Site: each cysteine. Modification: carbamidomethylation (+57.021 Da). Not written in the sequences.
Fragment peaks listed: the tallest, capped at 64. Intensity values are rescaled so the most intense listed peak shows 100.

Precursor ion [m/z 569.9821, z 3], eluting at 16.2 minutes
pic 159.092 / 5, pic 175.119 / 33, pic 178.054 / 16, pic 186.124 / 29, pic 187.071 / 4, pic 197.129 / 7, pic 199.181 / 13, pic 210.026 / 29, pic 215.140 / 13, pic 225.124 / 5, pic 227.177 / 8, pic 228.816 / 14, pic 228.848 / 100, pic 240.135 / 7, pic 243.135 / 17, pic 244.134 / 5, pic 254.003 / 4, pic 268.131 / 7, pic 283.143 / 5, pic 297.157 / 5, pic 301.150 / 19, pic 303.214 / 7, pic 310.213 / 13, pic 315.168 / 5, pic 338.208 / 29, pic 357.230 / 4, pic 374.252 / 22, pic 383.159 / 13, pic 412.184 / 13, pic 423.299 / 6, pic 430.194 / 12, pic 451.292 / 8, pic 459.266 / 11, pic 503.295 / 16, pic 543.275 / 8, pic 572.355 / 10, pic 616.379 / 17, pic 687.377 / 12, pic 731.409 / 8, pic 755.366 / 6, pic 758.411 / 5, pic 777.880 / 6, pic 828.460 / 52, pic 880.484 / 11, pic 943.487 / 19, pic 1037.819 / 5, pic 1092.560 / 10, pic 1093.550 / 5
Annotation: 175.119 (y_1), 303.214 (y_2), 374.252 (y_3), 503.295 (y_4), 616.379 (y_5), 731.409 (y_6), 828.460 (y_7), 943.487 (y_8), 225.124 (b_2), 338.208 (b_3), 451.292 (b_4), 880.484 (b_8), 1092.560 (b_10), 758.411 (b_14-18^2), 197.129 (a_2), 310.213 (a_3), 423.299 (a_4), 297.157 (EGK-18 internal), 301.150 (GKD internal), 315.168 (EGK internal), 430.194 (EGKD internal)
Call: [Gln->pyro-Glu]-QLILEGKDPDLEAKR, probability 0.99
PTMs: cyclisation to pyroglutamate on the N-terminus | Formula: C75H126N20O25 | Monoisotopic mass: 1706.9203 Da | Precursor error: +2.4 ppm | Explained intensity: 45% | Cleavages seen: 11 of 14 | Species: Homo sapiens

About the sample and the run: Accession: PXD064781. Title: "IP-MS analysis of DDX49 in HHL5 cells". Derived from Homo sapiens. The study looks for proteins that bind the RNA helicase DDX49 in a cell model of fatty liver disease. Human hepatocyte HHL5 cells overexpressing Flag-tagged DDX49 were treated with oleic and palmitic acid for 24 hours, and DDX49 complexes were pulled down with anti-Flag beads and identified by LC-MS/MS. Recorded for this sample: strain: HHL5; material: hepatocyte cell line cells; treatment: oleic acid/palmitic acid; time: 24 h; extract: anti-Flag immunoprecipitation, SDS-PAGE lane. The enzyme used for digestion was trypsin. The mass spectrometer used was Orbitrap Exploris 480, with HCD as the fragmentation method.